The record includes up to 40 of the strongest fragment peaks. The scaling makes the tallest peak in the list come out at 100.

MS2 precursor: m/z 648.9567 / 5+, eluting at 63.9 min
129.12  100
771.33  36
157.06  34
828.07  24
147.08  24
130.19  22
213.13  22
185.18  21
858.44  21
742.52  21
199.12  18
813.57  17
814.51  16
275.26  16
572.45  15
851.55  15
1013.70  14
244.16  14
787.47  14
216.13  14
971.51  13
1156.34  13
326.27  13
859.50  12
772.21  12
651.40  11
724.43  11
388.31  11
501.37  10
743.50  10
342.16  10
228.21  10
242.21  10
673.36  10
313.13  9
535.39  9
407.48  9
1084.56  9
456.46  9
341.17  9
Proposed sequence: GVSSQETAGIGASAHLVNFKGTDTVAGLALIKK 90%
Elemental formula: C142H238N40O46
Matched intensity: 56%
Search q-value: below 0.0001
Species: Homo sapiens
Residues the ladder does not order: G1-V2, S4-T7, A8-I10, G11-D23, T24-V25, G27-L28
Peak assignments:
147.08 → y1
275.26 → y2
388.31 → y3
501.37 → y4
572.45 → y5
742.52 → y7
813.57 → y8
407.48 → y8++
1013.70 → y10
771.33 → y23+++
851.55 → y26+++
157.06 → b2
244.16 → b3
313.13 → b4-H2O
216.13 → a3
129.12 → a2 or y1-H2O
1156.34 → y23++ or b24-H2O++
743.50 → y7 M+1

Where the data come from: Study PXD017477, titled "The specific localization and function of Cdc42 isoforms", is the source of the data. organism=Homo sapiens. The study asks whether the two splice isoforms of CDC42, the ubiquitous (CDC42u) and the brain isoform (CDC42b), bind different partners. GFP-tagged constitutively active forms of each isoform, and a GFP-only control, were expressed in HEK cells and pulled down with GFP-Trap beads. Co-precipitated proteins were identified by LC-MS/MS with 4 replicates per condition. GFP-Trap pull-down from transfected HEK cell lysates, on-bead trypsin/LysC digestion, C18 StageTip desalting; nanoLC C18 50 cm, 100 min gradient, Orbitrap Fusion with HCD and ion-trap MS/MS; Sequest HT/Proteome Discoverer search results (.msf). Sample conditions: strain: HEK; material: cell lysate; extract: GFP-Trap immunoprecipitation, on-bead trypsin/LysC digest; time: 2 days after transfection. The enzyme used for digestion was trypsin. Instrument: Orbitrap Fusion; fragmentation: HCD. Expect fragment mass errors of up to 0.5 m/z.